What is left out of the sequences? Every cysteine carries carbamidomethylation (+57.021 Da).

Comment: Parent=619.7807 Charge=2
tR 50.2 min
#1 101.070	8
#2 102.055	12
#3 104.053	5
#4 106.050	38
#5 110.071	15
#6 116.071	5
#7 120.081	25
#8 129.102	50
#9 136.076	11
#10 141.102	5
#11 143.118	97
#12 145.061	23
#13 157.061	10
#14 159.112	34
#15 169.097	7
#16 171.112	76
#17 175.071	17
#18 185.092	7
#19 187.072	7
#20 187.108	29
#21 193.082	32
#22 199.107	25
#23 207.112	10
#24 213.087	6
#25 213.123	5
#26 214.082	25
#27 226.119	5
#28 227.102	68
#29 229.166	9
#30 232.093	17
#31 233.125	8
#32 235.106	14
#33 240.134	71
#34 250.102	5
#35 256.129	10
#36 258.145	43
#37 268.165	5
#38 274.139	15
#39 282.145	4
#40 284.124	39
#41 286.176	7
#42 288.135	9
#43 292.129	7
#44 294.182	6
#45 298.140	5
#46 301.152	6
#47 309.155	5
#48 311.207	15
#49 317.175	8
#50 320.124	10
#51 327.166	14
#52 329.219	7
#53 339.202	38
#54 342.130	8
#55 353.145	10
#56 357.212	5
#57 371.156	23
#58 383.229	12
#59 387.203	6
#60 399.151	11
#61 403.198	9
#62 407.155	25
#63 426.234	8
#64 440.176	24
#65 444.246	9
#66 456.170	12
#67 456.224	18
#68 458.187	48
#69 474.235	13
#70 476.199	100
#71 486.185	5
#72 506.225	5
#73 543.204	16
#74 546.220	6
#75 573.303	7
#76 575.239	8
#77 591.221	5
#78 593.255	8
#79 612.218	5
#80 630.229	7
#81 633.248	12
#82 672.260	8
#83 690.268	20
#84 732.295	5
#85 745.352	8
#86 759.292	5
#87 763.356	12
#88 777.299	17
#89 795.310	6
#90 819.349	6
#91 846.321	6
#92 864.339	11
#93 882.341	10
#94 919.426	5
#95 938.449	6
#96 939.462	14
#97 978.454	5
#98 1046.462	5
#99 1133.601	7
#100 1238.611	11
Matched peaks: 106.050 y1 +S | 193.082 y2 +S | 250.102 y3 +G | 476.199 y5 +PE | 591.221 y6 +D | 795.310 y8 +FG | 882.341 y9 +S | 171.112 b2 +AV | 258.145 b3 +S | 357.212 b4 +V | 444.246 b5 +S | 763.356 b8 +FGD | 1046.462 b11 +PEG | 175.071 y2-H2O | 232.093 y3-H2O | 458.187 y5-H2O | 630.229 y7-H2O | 777.299 y8-H2O | 864.339 y9-H2O | 240.134 b3-H2O | 339.202 b4-H2O | 426.234 b5-H2O | 573.303 b6-H2O | 745.352 b8-H2O | 143.118 a2 | 329.219 a4 | 145.061 int(GS) | 159.112 int(VS-CO) | 169.097 int(VS-H2O) | 185.092 int(DP-CO) | 187.072 int(EG) | 187.108 int(VS) | 199.107 int(PE-CO) | 207.112 int(SF-CO) | 213.087 int(DP) | 227.102 int(PE) | 235.106 int(SF) | 256.129 int(SVS-H2O) | 268.165 int(VSV-H2O) | 274.139 int(SVS) | 284.124 int(PEG) | 286.176 int(VSV) | 292.129 int(SFG) | 320.124 int(FGD) | 342.130 int(DPE) | 371.156 int(PEGS) | 399.151 int(GDPE) | 407.155 int(SFGD) | 102.055 imm(E) | 120.081 imm(F)
Rank 1: AVSVSFGDPEGSS - 99%
Chemical formula: C52H79N13O22; Theoretical neutral mass: 1237.5463 Da; Mass error: +0.5 ppm; Explained intensity: 69%; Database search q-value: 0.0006

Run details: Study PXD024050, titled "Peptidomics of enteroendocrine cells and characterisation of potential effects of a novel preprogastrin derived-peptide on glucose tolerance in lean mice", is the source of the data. Sampled organism(s): Mus musculus. No protease digestion was performed before the peptides were measured. Which instrument? Q Exactive.